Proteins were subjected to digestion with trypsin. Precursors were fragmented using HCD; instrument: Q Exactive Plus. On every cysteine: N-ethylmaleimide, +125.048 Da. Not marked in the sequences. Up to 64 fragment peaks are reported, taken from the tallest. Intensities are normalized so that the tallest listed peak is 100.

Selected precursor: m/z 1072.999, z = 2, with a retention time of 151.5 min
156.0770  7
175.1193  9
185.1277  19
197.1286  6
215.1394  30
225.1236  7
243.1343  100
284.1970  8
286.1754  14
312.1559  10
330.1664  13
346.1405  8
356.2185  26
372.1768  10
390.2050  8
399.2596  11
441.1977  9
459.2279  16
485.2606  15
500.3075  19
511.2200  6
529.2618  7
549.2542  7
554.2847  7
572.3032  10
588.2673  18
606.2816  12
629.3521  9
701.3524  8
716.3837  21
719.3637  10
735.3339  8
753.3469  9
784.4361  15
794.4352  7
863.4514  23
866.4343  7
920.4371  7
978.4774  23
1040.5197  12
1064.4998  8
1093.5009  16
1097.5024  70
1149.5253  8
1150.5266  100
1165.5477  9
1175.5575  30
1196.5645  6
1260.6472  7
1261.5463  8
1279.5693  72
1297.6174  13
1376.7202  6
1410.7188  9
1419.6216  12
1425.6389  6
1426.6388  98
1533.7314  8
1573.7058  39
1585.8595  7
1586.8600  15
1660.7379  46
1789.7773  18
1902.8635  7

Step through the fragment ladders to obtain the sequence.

Precursor record: m/z 1072.999 | charge 2+ | neutral mass 2143.983 Da.

y-ion series, C-terminus onward, starting at 19.018 (water plus a proton):
y1 185.1277: +166.1099 = R(+10.01)
y2 286.1754: +101.0477 = T
y3 399.2596: +113.0842 = L/I
y4 500.3075: +101.0479 = T
y5 629.3521: +129.0446 = E
y6 716.3837: +87.0316 = S
y7 863.4514: +147.0677 = F
y8 978.4774: +115.0260 = D
y9 1093.5009: +115.0235 = D
y10 1150.5266: +57.0257 = G
y11 1279.5693: +129.0427 = E
y12 1426.6388: +147.0695 = F
y13 1573.7058: +147.0670 = F
y14 1660.7379: +87.0321 = S
y15 1789.7773: +129.0394 = E
y16 1902.8635: +113.0862 = L/I
Remainder from the last y ion to MH+: 242.13 = tentatively E + L/I, or K + N, order unknown

b series, N-terminal end first, starting from the mass of a proton (1.007):
b2 243.1343: +242.1270 = tentatively E + L/I, or K + N, order unknown
b3 356.2185: +113.0842 = L/I
b4 485.2606: +129.0421 = E
b6 719.3637: +234.1031 = tentatively A + Y, or F + S, or H + P, order unknown
b7 866.4343: +147.0706 = F

So far the sequence reads (242.1270 Da)LESFFEGDDFSETLTR(+10), with masses in place of the unread parts. L = Leu or Ile.

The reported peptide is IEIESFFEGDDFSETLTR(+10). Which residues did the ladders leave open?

IE accounts for the 242.1270 gap (calc. 242.127).
The whole peptide comes to 2143.983 Da, against 2143.983 measured.

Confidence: 99%
Labelled peaks:
- 185.1277: y1
- 215.1394: a2
- 225.1236: b2-H2O
- 243.1343: b2
- 286.1754: y2
- 312.1559: internal-IES-H2O
- 330.1664: internal-IES
- 356.2185: b3
- 372.1768: internal-EIE
- 399.2596: y3
- 485.2606: b4
- 500.3075: y4
- 511.2200: internal-ESFF
- 554.2847: b5-H2O
- 629.3521: y5
- 701.3524: b6-H2O
- 716.3837: y6
- 719.3637: b6
- 863.4514: y7
- 866.4343: b7
- 978.4774: y8
- 1093.5009: y9
- 1150.5266: y10
- 1279.5693: y11
- 1426.6388: y12
- 1573.7058: y13
- 1660.7379: y14
- 1789.7773: y15
- 1902.8635: y16